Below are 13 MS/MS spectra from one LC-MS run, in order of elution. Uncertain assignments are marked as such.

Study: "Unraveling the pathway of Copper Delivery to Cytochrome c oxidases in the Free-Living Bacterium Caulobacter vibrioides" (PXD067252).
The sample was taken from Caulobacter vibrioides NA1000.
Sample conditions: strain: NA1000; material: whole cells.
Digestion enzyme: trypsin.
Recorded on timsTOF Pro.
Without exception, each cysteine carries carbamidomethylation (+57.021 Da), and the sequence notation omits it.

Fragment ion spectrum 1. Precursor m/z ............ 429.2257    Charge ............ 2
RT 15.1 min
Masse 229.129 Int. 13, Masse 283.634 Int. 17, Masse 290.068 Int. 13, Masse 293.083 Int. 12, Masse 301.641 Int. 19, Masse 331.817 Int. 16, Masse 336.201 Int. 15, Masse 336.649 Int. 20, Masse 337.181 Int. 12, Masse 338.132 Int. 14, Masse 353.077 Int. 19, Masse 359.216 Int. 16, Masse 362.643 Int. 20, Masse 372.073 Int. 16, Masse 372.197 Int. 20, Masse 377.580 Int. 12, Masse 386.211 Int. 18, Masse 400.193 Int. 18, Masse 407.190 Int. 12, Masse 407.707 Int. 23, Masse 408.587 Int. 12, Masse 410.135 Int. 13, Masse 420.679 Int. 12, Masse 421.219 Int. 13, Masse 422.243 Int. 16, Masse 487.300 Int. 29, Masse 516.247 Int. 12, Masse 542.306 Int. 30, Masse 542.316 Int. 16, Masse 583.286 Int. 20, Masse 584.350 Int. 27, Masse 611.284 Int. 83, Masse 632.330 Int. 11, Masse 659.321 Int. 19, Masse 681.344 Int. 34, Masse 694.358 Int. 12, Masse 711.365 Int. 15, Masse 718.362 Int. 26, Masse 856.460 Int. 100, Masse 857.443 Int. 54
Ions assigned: nothing assigned
Proposed sequence: unidentified
Neutral mass: 856.437 Da

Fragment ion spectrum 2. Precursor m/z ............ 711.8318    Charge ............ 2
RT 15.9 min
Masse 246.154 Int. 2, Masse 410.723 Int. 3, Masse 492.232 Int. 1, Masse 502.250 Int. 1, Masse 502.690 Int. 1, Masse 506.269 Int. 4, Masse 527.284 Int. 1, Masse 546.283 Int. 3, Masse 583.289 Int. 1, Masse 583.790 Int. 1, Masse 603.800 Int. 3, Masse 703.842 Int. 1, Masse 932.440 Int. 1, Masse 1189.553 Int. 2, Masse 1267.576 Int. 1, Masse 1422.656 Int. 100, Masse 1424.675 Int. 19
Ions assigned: nothing assigned
Proposed sequence: no confident match
Neutral mass: 1421.649 Da

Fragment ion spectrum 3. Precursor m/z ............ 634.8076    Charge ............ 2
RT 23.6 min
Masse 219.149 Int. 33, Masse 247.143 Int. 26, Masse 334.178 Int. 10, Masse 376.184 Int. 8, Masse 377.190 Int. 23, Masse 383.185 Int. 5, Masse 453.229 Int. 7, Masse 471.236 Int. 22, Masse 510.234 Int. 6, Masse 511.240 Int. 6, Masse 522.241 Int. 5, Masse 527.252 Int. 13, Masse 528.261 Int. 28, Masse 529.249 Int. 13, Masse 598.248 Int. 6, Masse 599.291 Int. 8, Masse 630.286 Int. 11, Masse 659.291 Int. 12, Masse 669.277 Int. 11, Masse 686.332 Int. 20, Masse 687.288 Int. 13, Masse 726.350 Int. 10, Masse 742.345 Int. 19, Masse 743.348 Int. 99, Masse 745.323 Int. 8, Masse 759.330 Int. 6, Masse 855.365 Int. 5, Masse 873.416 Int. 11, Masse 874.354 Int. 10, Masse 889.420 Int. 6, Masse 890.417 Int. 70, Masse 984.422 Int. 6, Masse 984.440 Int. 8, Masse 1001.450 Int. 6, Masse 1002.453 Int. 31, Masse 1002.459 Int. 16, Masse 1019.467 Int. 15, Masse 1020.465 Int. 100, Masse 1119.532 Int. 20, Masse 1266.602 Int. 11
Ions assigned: nothing assigned
Proposed sequence: no reliable match
Neutral mass: 1267.601 Da

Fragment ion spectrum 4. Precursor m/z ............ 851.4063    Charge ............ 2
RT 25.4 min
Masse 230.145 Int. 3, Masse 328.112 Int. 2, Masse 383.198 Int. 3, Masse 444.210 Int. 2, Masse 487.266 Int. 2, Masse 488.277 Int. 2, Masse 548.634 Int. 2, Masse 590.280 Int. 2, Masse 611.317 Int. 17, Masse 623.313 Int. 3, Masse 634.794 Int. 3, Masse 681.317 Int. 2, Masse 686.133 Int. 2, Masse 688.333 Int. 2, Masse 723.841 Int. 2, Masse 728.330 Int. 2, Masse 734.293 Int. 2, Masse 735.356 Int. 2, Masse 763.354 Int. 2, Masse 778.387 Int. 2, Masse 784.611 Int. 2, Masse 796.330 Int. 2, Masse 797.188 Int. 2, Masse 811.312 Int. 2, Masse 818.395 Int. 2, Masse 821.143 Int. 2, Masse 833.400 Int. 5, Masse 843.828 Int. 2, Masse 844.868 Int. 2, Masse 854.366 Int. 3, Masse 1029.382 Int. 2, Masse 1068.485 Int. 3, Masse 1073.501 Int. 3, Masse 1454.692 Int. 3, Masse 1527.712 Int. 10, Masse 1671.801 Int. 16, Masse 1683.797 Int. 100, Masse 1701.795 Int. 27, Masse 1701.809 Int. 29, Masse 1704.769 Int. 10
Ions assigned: nothing assigned
Proposed sequence: unidentified
Neutral mass: 1700.798 Da

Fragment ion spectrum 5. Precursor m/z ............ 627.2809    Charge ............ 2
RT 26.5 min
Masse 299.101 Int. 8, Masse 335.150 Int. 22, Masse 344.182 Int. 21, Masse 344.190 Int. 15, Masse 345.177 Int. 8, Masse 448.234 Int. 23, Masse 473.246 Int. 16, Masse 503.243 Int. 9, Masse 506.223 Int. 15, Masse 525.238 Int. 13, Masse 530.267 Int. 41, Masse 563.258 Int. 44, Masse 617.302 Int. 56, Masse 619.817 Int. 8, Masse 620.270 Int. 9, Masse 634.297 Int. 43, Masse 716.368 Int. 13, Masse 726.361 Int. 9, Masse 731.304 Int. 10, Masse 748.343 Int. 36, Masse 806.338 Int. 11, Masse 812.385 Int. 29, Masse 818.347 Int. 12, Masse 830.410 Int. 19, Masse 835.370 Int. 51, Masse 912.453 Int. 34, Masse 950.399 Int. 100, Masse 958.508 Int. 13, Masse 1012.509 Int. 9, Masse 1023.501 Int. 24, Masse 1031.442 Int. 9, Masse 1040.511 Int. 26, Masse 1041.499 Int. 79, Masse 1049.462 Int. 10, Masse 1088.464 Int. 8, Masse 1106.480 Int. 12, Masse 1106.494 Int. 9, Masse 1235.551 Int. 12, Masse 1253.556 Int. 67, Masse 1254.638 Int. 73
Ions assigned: nothing assigned
Proposed sequence: not identified
Neutral mass: 1252.547 Da

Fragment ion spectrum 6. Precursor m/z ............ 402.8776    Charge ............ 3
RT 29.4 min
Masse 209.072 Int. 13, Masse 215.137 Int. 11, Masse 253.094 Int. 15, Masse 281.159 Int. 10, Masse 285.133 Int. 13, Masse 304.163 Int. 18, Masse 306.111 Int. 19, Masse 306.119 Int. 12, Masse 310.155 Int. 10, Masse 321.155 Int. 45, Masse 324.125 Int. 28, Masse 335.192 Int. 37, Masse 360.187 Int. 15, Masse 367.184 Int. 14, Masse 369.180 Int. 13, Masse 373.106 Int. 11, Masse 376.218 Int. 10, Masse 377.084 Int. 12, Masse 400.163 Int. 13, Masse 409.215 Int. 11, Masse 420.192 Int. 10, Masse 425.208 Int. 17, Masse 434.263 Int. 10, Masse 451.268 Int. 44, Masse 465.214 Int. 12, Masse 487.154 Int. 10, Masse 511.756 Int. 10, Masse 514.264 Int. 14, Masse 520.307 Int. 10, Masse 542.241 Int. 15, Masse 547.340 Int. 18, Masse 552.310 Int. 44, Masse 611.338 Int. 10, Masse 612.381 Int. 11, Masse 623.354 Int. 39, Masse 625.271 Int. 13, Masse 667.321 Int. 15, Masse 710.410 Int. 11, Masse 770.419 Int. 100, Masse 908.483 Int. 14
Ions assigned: [(451.268, "y3"), (552.310, "y4"), (623.354, "y5"), (770.419, "y6"), (511.756, "y8^2+"), (321.155, "y2-NH3"), (400.163, "internal DHF")]
Proposed sequence: IADHFATLYR (strong)
Species: Caulobacter vibrioides
Neutral mass: 1205.611 Da

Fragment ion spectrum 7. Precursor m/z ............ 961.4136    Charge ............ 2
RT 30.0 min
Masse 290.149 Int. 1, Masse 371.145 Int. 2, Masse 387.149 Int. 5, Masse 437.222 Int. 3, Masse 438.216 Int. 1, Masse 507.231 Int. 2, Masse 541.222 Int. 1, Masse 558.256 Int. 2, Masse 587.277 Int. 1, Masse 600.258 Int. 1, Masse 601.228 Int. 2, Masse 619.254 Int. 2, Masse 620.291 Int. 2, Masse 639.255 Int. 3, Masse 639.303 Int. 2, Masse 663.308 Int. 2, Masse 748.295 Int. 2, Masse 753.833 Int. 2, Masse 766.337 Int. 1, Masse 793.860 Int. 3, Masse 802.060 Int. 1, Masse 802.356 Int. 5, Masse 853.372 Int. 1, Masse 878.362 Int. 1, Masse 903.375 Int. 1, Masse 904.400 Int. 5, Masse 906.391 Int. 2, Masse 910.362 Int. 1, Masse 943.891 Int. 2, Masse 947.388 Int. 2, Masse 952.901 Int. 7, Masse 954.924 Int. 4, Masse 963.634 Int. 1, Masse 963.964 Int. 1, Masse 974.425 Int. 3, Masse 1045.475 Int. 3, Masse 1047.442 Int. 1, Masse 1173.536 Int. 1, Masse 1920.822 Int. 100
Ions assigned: nothing assigned
Proposed sequence: none found
Neutral mass: 1920.813 Da
Some peaks fit a peptide that may have been co-isolated: WMTAEEQAAHEAEFDR (2+, m/z 960.92): b5 619.254, b6 748.295, y6 766.337, b8 947.388, y9 1045.475, y10 1173.536

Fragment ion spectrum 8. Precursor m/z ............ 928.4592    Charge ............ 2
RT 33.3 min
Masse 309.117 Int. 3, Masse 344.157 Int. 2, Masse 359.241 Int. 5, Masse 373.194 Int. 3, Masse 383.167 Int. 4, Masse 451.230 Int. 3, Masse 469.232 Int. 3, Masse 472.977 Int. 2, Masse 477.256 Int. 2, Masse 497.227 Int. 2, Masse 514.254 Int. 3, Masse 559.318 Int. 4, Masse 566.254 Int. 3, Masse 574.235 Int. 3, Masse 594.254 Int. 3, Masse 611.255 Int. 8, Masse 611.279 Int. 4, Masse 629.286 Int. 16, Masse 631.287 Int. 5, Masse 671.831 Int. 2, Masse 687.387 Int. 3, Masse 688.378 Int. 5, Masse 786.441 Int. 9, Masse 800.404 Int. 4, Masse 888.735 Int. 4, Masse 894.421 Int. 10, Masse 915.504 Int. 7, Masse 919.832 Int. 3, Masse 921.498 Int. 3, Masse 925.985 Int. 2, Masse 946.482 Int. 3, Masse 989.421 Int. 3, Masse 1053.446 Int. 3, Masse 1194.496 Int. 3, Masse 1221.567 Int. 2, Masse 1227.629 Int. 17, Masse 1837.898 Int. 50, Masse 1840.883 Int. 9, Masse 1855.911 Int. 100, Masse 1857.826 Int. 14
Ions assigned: nothing assigned
Proposed sequence: unknown
Neutral mass: 1854.904 Da

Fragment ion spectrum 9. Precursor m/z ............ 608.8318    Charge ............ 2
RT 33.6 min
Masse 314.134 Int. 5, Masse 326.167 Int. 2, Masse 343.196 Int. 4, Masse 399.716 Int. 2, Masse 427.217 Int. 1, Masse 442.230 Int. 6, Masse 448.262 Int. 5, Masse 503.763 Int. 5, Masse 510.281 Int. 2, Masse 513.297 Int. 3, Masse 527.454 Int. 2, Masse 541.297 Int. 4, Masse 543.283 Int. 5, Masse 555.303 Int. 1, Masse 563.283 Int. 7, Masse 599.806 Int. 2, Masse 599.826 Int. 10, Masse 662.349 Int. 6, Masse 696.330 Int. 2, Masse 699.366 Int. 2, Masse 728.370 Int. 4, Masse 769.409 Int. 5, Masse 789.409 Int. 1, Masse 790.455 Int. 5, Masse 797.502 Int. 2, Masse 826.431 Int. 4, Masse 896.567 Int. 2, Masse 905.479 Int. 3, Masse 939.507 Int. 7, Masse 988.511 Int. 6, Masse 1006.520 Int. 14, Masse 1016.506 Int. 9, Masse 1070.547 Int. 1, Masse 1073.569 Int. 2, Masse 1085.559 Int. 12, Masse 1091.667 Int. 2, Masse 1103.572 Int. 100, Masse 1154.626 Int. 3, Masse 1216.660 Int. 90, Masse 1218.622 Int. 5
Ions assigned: nothing assigned
Proposed sequence: no peptide assigned
Neutral mass: 1215.649 Da

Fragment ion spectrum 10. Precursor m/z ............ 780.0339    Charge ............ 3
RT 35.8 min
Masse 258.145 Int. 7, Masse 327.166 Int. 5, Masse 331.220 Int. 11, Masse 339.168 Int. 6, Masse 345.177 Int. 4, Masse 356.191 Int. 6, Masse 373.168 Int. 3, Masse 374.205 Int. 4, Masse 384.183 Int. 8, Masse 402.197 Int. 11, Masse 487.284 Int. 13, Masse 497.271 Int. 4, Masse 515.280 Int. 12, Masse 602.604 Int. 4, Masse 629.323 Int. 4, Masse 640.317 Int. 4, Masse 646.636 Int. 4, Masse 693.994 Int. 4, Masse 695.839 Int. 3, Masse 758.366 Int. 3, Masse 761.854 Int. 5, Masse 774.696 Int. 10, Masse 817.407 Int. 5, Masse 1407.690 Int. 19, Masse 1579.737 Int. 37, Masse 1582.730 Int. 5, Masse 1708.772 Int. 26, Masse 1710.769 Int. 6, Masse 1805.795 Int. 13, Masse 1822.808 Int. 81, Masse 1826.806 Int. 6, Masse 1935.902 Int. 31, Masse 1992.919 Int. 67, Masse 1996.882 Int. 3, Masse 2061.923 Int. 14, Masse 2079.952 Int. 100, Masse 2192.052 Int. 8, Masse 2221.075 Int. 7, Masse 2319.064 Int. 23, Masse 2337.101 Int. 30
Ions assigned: nothing assigned
Proposed sequence: none found
Neutral mass: 2337.080 Da
Some peaks fit a peptide that may have been co-isolated: SGLSGLNEGDQVAYELEEDRR (3+, m/z 779.70): b3 258.145, y2 331.220, b4 345.177, b5 402.197, b6 515.280, b7 629.323, b8 758.366, y11 1407.690, y13 1579.737, y14 1708.772, y16 1935.902, y17 1992.919, y18 2079.952

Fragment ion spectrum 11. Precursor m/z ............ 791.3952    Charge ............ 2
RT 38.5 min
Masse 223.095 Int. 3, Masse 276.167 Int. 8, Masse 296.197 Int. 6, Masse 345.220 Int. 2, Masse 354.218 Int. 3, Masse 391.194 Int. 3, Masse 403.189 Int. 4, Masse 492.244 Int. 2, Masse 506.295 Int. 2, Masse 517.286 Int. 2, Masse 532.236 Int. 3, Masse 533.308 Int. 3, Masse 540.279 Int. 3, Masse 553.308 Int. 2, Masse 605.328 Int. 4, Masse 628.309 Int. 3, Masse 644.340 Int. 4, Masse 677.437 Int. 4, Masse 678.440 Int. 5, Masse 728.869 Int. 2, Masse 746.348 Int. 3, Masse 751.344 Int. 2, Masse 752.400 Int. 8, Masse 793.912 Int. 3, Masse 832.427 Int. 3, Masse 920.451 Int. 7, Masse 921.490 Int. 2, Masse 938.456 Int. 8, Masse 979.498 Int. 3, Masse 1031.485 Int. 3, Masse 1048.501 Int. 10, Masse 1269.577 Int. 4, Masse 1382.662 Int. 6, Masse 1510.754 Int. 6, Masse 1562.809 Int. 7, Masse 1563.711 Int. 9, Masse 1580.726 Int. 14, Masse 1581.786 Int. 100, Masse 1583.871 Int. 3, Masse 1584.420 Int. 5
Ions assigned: [(832.427, "y7"), (979.498, "y8"), (1510.754, "y13"), (532.236, "b5")]
Proposed sequence: APYAEAFGQWSNLK (weak)
Neutral mass: 1580.776 Da

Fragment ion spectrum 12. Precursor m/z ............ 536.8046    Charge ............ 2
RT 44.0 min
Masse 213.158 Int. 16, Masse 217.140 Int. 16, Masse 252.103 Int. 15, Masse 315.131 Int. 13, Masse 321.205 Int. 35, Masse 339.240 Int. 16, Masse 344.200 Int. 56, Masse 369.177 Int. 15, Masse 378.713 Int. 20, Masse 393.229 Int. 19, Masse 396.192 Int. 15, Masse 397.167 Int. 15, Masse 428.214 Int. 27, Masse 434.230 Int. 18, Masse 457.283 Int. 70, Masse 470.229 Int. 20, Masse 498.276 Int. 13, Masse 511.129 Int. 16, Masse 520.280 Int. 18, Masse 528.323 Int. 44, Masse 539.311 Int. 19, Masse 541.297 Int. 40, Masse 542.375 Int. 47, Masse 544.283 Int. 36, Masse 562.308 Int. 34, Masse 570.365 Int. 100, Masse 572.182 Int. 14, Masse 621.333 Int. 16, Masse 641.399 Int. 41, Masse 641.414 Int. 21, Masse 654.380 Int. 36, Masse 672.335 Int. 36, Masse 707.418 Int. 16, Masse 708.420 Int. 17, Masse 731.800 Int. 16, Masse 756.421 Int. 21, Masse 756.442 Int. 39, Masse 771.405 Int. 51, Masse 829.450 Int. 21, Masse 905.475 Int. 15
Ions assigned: nothing assigned
Proposed sequence: none found
Neutral mass: 1071.595 Da

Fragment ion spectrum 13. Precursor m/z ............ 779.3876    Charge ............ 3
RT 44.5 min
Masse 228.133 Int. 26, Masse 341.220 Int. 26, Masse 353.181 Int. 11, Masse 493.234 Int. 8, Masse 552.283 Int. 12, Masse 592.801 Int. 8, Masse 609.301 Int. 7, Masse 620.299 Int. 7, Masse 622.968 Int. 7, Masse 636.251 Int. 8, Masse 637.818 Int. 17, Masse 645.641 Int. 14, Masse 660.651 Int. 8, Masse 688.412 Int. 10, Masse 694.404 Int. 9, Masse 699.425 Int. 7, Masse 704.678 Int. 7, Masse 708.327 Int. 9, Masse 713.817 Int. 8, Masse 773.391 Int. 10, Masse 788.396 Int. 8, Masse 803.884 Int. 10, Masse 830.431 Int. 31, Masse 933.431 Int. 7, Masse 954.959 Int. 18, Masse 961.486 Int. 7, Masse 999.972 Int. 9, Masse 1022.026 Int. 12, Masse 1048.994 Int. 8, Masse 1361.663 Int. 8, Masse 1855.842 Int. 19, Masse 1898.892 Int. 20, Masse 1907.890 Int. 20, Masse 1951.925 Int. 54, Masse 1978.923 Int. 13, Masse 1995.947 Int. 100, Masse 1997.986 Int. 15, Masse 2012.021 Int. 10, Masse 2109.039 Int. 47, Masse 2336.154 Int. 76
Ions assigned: nothing assigned
Proposed sequence: unknown
Neutral mass: 2335.141 Da